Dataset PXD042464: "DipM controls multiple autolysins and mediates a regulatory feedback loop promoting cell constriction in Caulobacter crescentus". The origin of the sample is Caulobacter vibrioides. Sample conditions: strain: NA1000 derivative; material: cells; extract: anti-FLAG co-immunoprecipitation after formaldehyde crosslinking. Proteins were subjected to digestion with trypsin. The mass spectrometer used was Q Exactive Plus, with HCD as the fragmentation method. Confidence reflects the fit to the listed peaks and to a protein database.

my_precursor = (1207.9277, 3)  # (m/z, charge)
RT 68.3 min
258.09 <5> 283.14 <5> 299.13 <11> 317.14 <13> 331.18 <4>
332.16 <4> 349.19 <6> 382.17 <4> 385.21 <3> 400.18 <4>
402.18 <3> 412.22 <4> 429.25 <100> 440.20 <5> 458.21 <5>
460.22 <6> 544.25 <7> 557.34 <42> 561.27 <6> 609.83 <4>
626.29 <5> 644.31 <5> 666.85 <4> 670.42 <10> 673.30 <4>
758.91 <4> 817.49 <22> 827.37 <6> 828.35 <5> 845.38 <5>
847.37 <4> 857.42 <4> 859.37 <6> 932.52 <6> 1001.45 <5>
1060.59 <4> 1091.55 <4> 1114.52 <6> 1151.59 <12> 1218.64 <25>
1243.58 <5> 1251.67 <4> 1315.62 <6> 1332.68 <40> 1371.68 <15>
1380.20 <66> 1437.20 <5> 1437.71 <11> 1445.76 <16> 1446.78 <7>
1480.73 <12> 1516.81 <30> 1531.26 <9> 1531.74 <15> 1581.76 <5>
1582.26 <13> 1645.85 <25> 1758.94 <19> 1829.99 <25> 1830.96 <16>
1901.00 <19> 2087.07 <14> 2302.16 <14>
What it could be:
  MISQTTSNPC(+57.02)SISQWAALEALNGTQDFIKPNAK [99%]
Modified residues: carbamidomethylation on C10 | Formula: C156H249N43O52S2 | Calculated monoisotopic mass: 3620.7603 Da | Mass error: +0.3 ppm | Matched intensity: 84% | Bond coverage: 23 of 32 | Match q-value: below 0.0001 | Precursor neutral mass: 3620.761 Da
Assignments: 258.09 is int. PC(+57.02); 283.14 is int. PNA; 299.13 is int. SNP; 317.14 is int. SQT; 332.16 is b3; 385.21 is int. AALE; 400.18 is int. TSNP; 412.22 is y4-NH3; 429.25 is y4; 460.22 is b4; 544.25 is b5-NH3; 557.34 is y5; 561.27 is b5; 609.83 is y11²⁺; 644.31 is b6-H2O; 666.85 is y12²⁺; 670.42 is y6; 758.91 is y14²⁺; 817.49 is y7; 845.38 is b8-H2O; 932.52 is y8; 1060.59 is y9; 1151.59 is y21²⁺; 1218.64 is y11; 1251.67 is y23²⁺; 1332.68 is y12; 1371.68 is y25-NH3²⁺; 1380.20 is y25²⁺; 1437.20 is y26²⁺; 1437.71 is y26²⁺ M+1; 1445.76 is y13; 1480.73 is y27²⁺; 1516.81 is y14; 1531.26 is y28²⁺; 1581.76 is y29²⁺; 1582.26 is y29²⁺ M+1; 1645.85 is y15; 1758.94 is y16; 1829.99 is y17; 1901.00 is y18; 2087.07 is y19; 2302.16 is y21